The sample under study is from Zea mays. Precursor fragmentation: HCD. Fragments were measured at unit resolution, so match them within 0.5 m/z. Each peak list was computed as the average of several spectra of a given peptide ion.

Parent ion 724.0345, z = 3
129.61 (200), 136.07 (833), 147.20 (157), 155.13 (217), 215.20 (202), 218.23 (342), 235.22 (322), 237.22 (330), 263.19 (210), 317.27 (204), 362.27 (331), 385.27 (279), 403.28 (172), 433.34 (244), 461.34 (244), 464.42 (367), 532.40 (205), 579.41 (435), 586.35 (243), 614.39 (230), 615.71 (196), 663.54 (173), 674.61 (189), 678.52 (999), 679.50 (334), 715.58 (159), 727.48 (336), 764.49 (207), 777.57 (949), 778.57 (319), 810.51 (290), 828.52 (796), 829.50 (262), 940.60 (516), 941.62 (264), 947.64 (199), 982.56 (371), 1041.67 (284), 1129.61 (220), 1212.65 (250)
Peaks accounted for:
  147.20 y1
  218.23 y2
  317.27 y3
  464.42 y4
  579.41 y5
  678.52 y6
  777.57 y7
  940.60 y8
  1041.67 y9
  614.39 b5
  727.48 b6
  828.52 b7
  982.56 b9
  1129.61 b10
  615.71 b11²⁺
  810.51 b7-H2O
  1212.65 b11-H2O
  215.20 a2
  362.27 a3
  136.07 immonium Y
  679.50 y6 13C
  778.57 y7 13C
  829.50 b7 13C
  941.62 y8 13C
Leading candidate: LEM(ox)SHLTPGFTYVVDFVAK [confident]
Mods: oxidation on M3; Molecular formula: C101H152N22O29S; Calculated mass: 2169.0816 Da; Matched intensity: 73%; Residues the ladder does not order: L1-H5, P8-G9